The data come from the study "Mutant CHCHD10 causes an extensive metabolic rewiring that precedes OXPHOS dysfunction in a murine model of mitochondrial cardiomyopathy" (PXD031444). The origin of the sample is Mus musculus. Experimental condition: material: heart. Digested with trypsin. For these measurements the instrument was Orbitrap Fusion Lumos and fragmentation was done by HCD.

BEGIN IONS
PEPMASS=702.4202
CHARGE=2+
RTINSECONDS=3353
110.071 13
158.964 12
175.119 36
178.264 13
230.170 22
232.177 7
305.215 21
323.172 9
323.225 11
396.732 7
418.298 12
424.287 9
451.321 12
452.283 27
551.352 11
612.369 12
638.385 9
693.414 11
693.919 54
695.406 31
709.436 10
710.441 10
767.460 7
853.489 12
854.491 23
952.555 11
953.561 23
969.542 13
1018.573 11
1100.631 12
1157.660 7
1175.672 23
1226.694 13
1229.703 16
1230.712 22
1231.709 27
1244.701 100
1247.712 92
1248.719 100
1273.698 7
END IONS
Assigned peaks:
175.119	y1 +R
709.436	y6
853.489	y8 +SG
952.555	y9 +V
452.283	b1 +(tmtpro)-F
551.352	b2 +V
638.385	b3 +S
695.406	b4 +G
424.287	a1
693.414	prec-H2O++
323.172	int(PPQ)
305.215	tag ion
Proposed peptide: (tmtpro)-FVSGPPQVIR, 0.99
Formula: C59[13C]7H107N15[15N]2O16
Monoisotopic mass: 1402.8257 Da
Intensity explained: 22%
Taxon: Mus musculus
Order taken from the database: P5-I9